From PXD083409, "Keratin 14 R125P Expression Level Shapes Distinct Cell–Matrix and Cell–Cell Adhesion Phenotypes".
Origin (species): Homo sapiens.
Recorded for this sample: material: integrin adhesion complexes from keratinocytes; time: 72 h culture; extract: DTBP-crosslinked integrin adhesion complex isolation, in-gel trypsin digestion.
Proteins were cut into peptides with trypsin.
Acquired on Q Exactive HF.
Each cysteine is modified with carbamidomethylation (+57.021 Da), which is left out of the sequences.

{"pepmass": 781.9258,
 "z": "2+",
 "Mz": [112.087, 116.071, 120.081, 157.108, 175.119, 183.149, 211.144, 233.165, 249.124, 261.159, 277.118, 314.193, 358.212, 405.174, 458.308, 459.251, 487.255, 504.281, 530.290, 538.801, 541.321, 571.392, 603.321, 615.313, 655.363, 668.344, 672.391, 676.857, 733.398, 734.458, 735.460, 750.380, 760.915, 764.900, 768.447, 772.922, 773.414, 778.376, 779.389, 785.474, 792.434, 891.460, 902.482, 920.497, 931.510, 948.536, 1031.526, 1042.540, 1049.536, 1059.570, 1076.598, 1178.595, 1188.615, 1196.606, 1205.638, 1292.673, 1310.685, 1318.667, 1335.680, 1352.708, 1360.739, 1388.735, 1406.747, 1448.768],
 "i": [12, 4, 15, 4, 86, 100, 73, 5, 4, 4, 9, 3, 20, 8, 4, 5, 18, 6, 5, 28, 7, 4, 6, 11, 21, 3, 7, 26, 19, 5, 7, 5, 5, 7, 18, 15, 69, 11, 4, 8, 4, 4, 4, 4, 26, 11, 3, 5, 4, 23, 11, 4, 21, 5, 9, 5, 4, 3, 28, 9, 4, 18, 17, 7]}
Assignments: 175.119: y1 +R, 672.391: y5, 785.474: y6 +I, 948.536: y7 +Y, 1076.598: y8 +Q, 538.801: y8^2+, 1205.638: y9 +E, 603.321: y9^2+, 1352.708: y10 +F, 676.857: y10^2+, 733.398: y11^2+ +L, 211.144: b2 +PL, 358.212: b3 +F, 487.255: b4 +E, 615.313: b5 +Q, 778.376: b6 +Y, 891.460: b7 +I, 1388.735: b11, 157.108: y1-18, 314.193: y2-17, 541.321: y4-17, 655.363: y5-17, 768.447: y6-17, 931.510: y7-17, 1059.570: y8-17, 530.290: y8-17^2+, 1188.615: y9-17, 1335.680: y10-17, 668.344: y10-17^2+, 1448.768: y11-17, 183.149: a2, 750.380: a6, 1360.739: a11, 772.922: p-18^2+, 773.414: p-17^2+, 233.165: int. LF-28, 249.124: int. FE-28, 261.159: int. LF, 277.118: int. FE, 405.174: int. FEQ, 112.087: immonium R-17, 120.081: immonium F
Suggested sequence: PLFEQYINNLRR, high
Elemental formula: C71H111N21O19
Monoisotopic mass: 1561.8365 Da
Precursor mass error: +0.3 ppm
Precursor neutral mass: 1561.837 Da
Residues the ladder does not order: N8-R11